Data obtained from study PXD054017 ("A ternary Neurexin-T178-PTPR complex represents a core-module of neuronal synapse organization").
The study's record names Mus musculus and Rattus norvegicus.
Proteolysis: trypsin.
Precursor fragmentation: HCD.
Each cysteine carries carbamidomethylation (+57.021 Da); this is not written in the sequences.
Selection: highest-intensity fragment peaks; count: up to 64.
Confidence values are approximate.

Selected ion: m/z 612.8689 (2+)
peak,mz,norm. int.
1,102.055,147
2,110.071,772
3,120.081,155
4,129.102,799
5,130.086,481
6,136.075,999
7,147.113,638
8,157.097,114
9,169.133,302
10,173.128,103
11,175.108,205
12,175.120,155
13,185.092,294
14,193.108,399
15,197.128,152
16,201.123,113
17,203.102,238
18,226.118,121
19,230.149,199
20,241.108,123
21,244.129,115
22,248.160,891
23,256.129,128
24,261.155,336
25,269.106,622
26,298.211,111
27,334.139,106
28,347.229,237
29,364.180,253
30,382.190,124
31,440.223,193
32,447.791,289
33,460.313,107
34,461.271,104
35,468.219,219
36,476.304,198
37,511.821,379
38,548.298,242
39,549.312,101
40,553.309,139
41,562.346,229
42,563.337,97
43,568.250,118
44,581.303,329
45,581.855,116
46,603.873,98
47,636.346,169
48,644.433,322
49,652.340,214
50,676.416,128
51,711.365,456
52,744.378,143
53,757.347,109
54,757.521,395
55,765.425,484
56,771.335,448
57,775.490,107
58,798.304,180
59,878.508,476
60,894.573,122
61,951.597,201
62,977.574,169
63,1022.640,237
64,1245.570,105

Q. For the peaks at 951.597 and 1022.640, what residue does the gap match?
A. The gap amounts to 71.043; the matching residue is alanine (A) at residue mass 71.037.

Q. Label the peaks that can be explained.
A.
147.11,y1
248.16,y2
347.23,y3
460.31,y4
644.43,y6
757.52,y7
894.57,y8
447.79,y8++
951.60,y9
476.30,y9++
1022.64,y10
511.82,y10++
562.35,y11++
203.10,b2
468.22,b5
581.30,b6
652.34,b7
765.43,b8
878.51,b9
977.57,b10
129.10,y1-H2O
130.09,y1-NH3
230.15,y2-H2O
185.09,b2-H2O
256.13,b3-H2O
175.11,a2
440.22,a5
553.31,a6
173.13,internal VT-CO
201.12,internal VT
298.21,internal LAL
110.07,imm(H)

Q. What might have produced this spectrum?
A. TTAGHLALLVTK (confident)

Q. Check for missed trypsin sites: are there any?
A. None.

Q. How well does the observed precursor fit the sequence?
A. Since the calculated m/z is 612.8692, the error works out to -0.4 ppm.

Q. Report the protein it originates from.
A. Solute carrier family 12 member 5 (Slc12a5, Q91V14, Mus musculus), residues 821 to 832 (other genes whose proteins hold it: 1).